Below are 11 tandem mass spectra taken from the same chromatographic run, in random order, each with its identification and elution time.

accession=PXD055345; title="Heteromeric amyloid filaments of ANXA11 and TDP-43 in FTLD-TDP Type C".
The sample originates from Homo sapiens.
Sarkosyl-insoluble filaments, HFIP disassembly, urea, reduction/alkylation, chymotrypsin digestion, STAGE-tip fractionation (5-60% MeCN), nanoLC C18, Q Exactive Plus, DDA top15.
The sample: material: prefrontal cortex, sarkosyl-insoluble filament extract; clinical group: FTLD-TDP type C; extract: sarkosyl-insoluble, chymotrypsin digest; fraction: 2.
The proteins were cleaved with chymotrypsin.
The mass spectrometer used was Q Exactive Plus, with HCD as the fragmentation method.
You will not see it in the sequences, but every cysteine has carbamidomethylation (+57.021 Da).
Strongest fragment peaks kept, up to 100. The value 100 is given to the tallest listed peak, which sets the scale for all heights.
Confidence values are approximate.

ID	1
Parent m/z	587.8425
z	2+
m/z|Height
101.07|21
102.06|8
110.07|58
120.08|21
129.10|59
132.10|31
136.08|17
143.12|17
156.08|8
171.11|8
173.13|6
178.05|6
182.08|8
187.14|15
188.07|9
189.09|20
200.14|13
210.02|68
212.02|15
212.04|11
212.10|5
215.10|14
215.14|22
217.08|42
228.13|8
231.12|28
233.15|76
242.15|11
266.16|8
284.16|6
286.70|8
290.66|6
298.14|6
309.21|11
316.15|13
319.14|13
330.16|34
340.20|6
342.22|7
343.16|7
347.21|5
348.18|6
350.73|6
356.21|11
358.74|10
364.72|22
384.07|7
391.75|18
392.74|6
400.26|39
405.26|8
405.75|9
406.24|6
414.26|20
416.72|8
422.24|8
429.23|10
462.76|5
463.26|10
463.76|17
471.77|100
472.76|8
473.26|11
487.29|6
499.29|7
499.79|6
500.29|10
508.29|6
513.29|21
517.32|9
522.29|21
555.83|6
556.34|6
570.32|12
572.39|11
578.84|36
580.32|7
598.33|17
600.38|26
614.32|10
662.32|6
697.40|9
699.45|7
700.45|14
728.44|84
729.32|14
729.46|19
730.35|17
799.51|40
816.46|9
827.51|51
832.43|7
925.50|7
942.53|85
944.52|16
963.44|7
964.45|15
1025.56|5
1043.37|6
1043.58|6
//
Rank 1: RKTTLQVDTL
Reliability: 0.99
Labelled peaks: b8²⁺ (471.77), b8 (942.53), b6 (728.44), y2 (233.15), b7 (827.51), int DT (217.08), a7 (799.51), prec-H2O²⁺ (578.84), y3-H2O (330.16), y1 (132.10), b5 (600.38), b6²⁺ (364.72), y2-H2O (215.14), b9-H2O²⁺ (513.29), imm(Q) (101.07), b9²⁺ (522.29), b7²⁺ (414.26), int DT-CO (189.09), int VD (215.10), a6 (700.45), int QV-CO (200.14), int VDT (316.15), int LQ (242.15), a5 (572.39), b6-NH3²⁺ (356.21), b8-NH3²⁺ (463.26), y4-H2O (429.23), b7-NH3²⁺ (405.75), b7-H2O²⁺ (405.26), int QV (228.13), b8-NH3 (925.50), int QVD (343.16), b9 (1043.58), y3 (348.18), int VDT-H2O (298.14), b4 (487.29), b8-H2O²⁺ (462.76)
tR = 43.7 min

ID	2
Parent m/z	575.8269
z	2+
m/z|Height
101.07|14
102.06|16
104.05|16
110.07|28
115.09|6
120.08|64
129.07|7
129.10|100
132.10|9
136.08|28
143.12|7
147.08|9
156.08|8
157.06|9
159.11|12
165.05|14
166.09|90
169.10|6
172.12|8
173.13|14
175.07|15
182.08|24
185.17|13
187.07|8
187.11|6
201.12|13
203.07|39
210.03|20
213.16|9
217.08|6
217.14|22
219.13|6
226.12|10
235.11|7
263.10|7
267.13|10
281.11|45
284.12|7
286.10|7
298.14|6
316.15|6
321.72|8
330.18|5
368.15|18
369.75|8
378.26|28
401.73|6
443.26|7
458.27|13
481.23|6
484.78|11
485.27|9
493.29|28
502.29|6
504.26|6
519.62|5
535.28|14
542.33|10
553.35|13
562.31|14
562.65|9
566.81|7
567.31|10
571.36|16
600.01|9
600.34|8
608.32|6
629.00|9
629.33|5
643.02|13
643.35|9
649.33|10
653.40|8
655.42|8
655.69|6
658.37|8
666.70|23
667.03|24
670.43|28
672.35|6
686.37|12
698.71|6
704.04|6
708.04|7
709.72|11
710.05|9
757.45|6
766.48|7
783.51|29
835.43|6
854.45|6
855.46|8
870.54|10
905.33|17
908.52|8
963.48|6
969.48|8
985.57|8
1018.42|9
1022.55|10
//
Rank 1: KNSKIVISDF
Reliability: 0.99
Labelled peaks: y1 (166.09), imm(F) (120.08), y2 (281.11), b7 (783.51), b9²⁺ (493.29), b6 (670.43), y3 (368.15), b5 (571.36), b4 (458.27), b5-H2O (553.35), b9-NH3²⁺ (484.78), b2-NH3 (226.12), y9 (1022.55), prec-NH3²⁺ (567.31), b8 (870.54), b9 (985.57), b6-NH3 (653.40), y8 (908.52), b7-NH3 (766.48), int NSKI (443.26), y2-H2O (263.10), y4 (481.23), int ISD (316.15), int ISD-H2O (298.14), b3 (330.18)
tR = 56.1 min

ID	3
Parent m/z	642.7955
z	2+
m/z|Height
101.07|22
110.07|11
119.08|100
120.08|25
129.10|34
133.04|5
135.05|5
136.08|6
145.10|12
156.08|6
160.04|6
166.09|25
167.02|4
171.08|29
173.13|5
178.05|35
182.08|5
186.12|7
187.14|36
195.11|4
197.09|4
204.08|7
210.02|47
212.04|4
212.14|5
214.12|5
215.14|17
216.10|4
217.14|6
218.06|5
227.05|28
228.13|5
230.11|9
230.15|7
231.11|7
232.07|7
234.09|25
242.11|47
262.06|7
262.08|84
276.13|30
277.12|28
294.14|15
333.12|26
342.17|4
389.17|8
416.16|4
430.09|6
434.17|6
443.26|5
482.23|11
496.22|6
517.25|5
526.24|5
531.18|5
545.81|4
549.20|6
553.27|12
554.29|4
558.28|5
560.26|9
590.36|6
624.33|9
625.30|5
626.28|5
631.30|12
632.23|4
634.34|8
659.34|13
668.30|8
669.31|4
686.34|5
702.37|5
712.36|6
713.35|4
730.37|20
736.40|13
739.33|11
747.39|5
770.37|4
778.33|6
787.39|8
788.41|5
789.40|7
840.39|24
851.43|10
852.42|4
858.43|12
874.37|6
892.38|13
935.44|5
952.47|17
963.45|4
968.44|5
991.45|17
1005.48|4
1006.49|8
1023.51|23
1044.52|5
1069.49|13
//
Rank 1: TCATDTKNVQF
Reliability: 0.99
Labelled peaks: b2 (262.08), y2-H2O (276.13), y2-NH3 (277.12), b3 (333.12), y1 (166.09), imm(F) (120.08), a2 (234.09), y9 (1023.51), imm(Q) (101.07), b9 (991.45), y8 (952.47), y2 (294.14), b8 (892.38), y6 (736.40), y7 (851.43), int ATDT (389.17), y9-NH3 (1006.49), b8-H2O (874.37), b9²⁺ (496.22), b7 (778.33), b4 (434.17), b5 (549.20), y8-NH3 (935.44), imm(C(cam)) (133.04), b5-H2O (531.18), int TKNV (443.26), a9 (963.45), b4-H2O (416.16), b6-H2O (632.23), int NVQ (342.17)
Likely co-fragmented peptide: TLTQTADGRSSF, 2+, precursor 642.32. Ions: b2 (215.14), y5 (553.27), y6 (668.30), y7 (739.33), y8 (840.39), y9 (968.44), y10 (1069.49)
tR = 38.8 min

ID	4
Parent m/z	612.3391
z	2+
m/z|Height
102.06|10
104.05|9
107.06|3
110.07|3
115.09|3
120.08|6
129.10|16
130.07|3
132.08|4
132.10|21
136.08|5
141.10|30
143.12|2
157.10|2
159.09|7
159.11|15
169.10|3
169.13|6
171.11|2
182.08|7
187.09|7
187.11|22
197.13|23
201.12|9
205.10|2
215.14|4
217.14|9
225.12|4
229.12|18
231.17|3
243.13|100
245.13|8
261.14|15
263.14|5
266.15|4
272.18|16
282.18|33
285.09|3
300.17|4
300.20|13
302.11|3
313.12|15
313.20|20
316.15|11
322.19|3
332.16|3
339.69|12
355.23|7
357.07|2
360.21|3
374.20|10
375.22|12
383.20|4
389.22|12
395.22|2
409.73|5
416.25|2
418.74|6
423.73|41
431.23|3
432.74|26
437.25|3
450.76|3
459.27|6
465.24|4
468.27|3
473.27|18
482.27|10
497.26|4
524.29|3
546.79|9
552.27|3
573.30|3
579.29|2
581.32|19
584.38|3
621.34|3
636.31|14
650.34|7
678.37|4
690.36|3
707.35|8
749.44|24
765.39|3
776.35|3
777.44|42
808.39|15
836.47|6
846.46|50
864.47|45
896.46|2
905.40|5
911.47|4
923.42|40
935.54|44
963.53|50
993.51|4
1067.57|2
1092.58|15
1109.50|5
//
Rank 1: GVRPGGGPVSVEL
Reliability: 0.99
Labelled peaks: y2-H2O (243.13), b10-H2O (846.46), b11 (963.53), b10 (864.47), a11 (935.54), b9 (777.44), b10-H2O²⁺ (423.73), b10²⁺ (432.74), a9 (749.44), int PV (197.13), int VS (187.11), y1 (132.10), b3 (313.20), b7 (581.32), int VE (229.12), b11-H2O²⁺ (473.27), a2 (129.10), int VS-CO (159.11), b12 (1092.58), y2 (261.14), b9²⁺ (389.22), b8²⁺ (339.69), int SVE (316.15), b11²⁺ (482.27), imm(E) (102.06), int VE-CO (201.12), b12²⁺ (546.79), a10 (836.47), int PV-CO (169.13), b8 (678.37), int PGGGPV (465.24), y3 (360.21), int VS-H2O (169.10), b6 (524.29), b2 (157.10)
Likely co-fragmented peptide: IWDTAGQERF, 2+, precursor 611.80. Ions: y2 (322.19), y4 (579.29), y5 (636.31), y6 (707.35), y7 (808.39), y8 (923.42), y9 (1109.50)
tR = 68.2 min

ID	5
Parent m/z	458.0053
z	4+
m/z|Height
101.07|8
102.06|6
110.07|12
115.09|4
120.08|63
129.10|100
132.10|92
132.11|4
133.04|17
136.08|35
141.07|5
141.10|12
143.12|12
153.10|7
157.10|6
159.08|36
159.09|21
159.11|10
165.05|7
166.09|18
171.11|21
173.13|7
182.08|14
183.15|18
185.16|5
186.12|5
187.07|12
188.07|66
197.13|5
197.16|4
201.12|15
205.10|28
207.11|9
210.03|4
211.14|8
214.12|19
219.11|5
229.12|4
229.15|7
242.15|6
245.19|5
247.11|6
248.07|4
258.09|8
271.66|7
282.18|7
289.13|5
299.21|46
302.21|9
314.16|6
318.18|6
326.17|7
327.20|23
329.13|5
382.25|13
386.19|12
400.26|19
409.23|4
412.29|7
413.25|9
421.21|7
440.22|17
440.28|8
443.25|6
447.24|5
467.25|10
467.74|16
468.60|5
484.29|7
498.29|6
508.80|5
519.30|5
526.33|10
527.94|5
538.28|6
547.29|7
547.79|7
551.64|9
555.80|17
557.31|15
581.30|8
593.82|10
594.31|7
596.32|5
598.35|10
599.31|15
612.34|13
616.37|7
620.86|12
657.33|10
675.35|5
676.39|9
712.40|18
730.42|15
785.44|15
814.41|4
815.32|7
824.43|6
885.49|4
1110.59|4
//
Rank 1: KGITPCKPIDIKCSVL
Reliability: 0.99
Labelled peaks: y1 (132.10), b3 (299.21), b4 (400.26), imm(C(cam)) (133.04), b10²⁺ (555.80), b7 (785.44), b11²⁺ (612.34), b4-H2O (382.25), int PCK (386.19), b3-H2O²⁺ (141.10), b6 (657.33), b12²⁺ (676.39), int PID (326.17), b10-NH3²⁺ M+1 (547.79), b3-NH3 (282.18), b10-NH3²⁺ (547.29), b9²⁺ (498.29), b2 (186.12), int PCKPI (596.32), b10 (1110.59)
tR = 67.4 min

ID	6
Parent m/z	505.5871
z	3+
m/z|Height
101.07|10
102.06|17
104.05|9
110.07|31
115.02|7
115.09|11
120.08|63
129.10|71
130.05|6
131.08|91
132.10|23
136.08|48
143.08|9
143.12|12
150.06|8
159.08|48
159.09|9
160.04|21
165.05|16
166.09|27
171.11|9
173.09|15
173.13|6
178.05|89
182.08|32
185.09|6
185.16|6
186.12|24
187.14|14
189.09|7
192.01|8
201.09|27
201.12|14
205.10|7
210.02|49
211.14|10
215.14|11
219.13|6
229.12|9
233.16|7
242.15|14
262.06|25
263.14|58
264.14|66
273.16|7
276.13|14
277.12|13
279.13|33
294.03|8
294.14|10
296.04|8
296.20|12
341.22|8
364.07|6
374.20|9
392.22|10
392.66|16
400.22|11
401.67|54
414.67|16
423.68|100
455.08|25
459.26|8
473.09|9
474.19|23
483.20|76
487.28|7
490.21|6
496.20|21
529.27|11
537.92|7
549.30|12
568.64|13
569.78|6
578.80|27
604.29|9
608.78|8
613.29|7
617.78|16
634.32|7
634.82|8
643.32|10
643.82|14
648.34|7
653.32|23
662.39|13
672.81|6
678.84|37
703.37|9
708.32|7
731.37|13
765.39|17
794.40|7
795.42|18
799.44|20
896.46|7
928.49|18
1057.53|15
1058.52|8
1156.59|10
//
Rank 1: SAAEVEEHLRSSSL
Reliability: 0.99
Labelled peaks: a2 (131.08), b2 (159.08), y12²⁺ (678.84), imm(H) (110.07), y10²⁺ (578.80), y1 (132.10), y7 (799.44), y8 (928.49), imm(E) (102.06), y9 (1057.53), y2-H2O (201.12), y11²⁺ M+1 (643.82), y6 (662.39), y5 (549.30), y7²⁺ (400.22), y9²⁺ (529.27), y10 (1156.59), y11²⁺ (643.32), y11-NH3²⁺ (634.82), y11-H2O²⁺ (634.32), y2 (219.13)
tR = 55.1 min

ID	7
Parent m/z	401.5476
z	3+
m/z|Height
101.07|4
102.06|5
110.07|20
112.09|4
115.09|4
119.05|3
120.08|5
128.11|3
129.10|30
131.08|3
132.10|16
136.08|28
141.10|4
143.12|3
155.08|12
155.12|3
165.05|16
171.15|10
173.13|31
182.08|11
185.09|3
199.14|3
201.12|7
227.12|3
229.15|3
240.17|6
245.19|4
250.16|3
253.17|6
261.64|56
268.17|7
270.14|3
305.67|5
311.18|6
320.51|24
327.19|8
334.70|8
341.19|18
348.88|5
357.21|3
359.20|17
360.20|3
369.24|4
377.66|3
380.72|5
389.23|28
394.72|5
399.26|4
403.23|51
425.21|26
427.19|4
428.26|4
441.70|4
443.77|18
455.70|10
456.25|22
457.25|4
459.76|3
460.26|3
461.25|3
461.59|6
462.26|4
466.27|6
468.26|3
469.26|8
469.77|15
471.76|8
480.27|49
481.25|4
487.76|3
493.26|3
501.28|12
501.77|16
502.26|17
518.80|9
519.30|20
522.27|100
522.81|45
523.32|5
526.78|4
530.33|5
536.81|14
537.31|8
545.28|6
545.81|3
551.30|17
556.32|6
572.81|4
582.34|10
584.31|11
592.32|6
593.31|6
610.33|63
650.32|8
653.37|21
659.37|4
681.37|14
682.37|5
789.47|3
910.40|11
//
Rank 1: LRGEPGAPSRY
Reliability: 0.99
Labelled peaks: y4 (522.27), b6 (610.33), y4²⁺ (261.64), imm(Y) (136.08), y3 (425.21), b4 (456.25), a7 (653.37), b7²⁺ (341.19), b7 (681.37), y1 (182.08), a6 (582.34), y6 (650.32), b6-H2O (592.32), y10²⁺ (545.28), y5 (593.31), b2-NH3 (253.17), b6²⁺ (305.67), imm(E) (102.06), a4 (428.26), imm(R-NH3) (112.09)
tR = 23.3 min

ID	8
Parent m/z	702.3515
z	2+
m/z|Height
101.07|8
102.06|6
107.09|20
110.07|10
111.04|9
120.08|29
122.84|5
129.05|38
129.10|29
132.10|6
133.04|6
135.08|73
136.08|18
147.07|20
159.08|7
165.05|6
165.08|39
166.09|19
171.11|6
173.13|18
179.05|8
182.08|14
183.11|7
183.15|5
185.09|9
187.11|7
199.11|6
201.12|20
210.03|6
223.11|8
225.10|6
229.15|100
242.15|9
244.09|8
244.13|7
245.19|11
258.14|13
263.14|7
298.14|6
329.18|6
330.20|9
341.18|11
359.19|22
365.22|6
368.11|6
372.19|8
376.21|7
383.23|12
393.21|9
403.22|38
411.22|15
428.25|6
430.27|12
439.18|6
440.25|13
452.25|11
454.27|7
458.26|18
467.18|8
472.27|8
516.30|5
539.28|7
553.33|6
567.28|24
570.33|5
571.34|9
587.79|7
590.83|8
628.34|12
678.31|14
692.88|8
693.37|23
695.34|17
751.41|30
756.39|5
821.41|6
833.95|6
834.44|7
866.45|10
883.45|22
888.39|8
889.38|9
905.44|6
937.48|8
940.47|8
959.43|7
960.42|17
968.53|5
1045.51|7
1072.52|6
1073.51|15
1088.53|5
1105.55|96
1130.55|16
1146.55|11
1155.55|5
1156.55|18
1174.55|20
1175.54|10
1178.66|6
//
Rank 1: KETIDNNSVSSPL
Reliability: 0.99
Labelled peaks: y2 (229.15), y4 (403.22), b3 (359.19), b2 (258.14), y11 (1146.55), b3-H2O (341.18), b11 (1175.54), b4 (472.27), y10 (1045.51), b4-H2O (454.27), y1 (132.10), imm(E) (102.06), b10 (1088.53)
tR = 75.4 min

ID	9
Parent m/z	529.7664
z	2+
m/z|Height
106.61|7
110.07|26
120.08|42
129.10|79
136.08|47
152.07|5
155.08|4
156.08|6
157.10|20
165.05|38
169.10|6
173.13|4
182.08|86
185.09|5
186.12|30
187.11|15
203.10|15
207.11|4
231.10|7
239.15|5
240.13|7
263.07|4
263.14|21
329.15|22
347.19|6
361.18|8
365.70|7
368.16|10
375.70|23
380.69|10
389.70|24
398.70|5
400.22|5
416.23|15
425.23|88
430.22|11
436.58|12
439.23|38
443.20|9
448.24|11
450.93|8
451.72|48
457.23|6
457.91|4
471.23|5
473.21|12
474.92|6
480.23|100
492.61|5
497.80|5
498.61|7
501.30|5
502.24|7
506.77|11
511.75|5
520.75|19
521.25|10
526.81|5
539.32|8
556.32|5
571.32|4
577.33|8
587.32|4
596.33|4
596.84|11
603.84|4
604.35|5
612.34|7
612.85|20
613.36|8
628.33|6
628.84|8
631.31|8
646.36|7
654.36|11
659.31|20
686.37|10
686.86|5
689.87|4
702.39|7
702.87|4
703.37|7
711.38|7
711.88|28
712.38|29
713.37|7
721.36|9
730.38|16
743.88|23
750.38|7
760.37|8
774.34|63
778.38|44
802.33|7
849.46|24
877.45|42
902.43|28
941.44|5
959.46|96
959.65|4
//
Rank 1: VGKDRSSFY
Reliability: 0.99
Labelled peaks: y8²⁺ (480.23), y8 (959.46), y1 (182.08), a2 (129.10), y6 (774.34), y7²⁺ (451.72), imm(Y) (136.08), imm(F) (120.08), b8 (877.45), b8²⁺ (439.23), int GK (186.12), b7-H2O (712.38), y7 (902.43), a8 (849.46), y2 (329.15), y5 (659.31), b2 (157.10), b7 (730.38), b8-H2O²⁺ (430.22), y7-NH3²⁺ (443.20), b7²⁺ (365.70), a7 (702.39), b4 (400.22), y8-H2O²⁺ (471.23), y8-H2O (941.44), b5 (556.32)
tR = 24.4 min

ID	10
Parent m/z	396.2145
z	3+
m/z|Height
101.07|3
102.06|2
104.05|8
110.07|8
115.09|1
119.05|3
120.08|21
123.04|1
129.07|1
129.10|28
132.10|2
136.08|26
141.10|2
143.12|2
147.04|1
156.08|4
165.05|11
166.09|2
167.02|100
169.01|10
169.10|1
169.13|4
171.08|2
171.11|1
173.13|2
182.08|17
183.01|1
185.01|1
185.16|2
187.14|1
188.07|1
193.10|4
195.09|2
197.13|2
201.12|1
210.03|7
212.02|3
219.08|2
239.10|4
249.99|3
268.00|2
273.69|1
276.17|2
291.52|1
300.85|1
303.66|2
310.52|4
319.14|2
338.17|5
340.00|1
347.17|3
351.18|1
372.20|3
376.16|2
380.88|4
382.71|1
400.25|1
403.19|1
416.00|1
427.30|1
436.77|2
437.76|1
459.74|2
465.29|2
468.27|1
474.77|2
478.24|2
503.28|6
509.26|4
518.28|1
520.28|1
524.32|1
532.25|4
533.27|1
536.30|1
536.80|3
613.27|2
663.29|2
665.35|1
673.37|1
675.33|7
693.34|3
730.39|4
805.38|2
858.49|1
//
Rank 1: FKKGLKDMGY
Reliability: 0.99
Labelled peaks: imm(Y) (136.08), imm(F) (120.08), y1 (182.08), imm(M) (104.05), b9²⁺ (503.28), y2 (239.10), b2 (276.17), b8²⁺ (474.77), y5 (613.27), y9²⁺ (520.28), int KKGL (427.30), b7-H2O²⁺ (400.25)
tR = 30.1 min

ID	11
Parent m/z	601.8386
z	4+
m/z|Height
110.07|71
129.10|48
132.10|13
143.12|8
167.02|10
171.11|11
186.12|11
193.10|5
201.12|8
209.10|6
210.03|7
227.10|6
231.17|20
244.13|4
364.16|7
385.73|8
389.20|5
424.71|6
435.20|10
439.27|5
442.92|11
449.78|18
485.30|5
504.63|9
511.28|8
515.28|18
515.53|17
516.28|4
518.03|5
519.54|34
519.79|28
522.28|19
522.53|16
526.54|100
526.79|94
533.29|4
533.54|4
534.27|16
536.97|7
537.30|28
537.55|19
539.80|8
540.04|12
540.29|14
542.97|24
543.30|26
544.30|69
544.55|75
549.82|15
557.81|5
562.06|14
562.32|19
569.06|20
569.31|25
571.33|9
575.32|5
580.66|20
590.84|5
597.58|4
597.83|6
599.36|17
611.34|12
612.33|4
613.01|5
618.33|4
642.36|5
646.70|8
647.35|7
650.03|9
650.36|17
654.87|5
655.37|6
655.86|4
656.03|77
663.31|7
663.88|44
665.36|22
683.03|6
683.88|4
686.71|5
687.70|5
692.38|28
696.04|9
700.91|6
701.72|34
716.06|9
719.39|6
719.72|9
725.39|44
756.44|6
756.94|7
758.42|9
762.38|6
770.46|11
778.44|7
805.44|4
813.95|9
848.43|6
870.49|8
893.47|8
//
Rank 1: KQRTQKKAEVEGKDLPEHAVL
Reliability: 0.99
Labelled peaks: b17³⁺ (656.03), imm(H) (110.07), b11²⁺ (663.88), b19³⁺ (725.39), b18³⁺ (701.72), b12²⁺ (692.38), b14³⁺ M+1 (543.30), b14³⁺ (542.97), y6 (665.36), b15³⁺ (580.66), y2 (231.17), b7²⁺ (449.78), b10²⁺ (599.36), int PEHAV (534.27), b9²⁺ (549.82), y1 (132.10), b11³⁺ (442.92), b6 (770.46), int PEHA (435.20), b14²⁺ (813.95), b13³⁺ (504.63), b20³⁺ (758.42), b15²⁺ (870.49), y8 (893.47), y10²⁺ (539.80), b6²⁺ (385.73), y9²⁺ (511.28), y7 (778.44), b13²⁺ M+1 (756.94), int PEH (364.16), y6-H2O (647.35), b11-NH3²⁺ (655.37), b13²⁺ (756.44), prec-NH3⁴⁺ M+1 (597.83), b10-NH3²⁺ (590.84), b5 (642.36), b8²⁺ (485.30), b16³⁺ (613.01), y4 (439.27), b11-H2O²⁺ (654.87), prec-NH3⁴⁺ (597.58), b14-NH3²⁺ (805.44), b12-NH3²⁺ (683.88)
tR = 32.8 min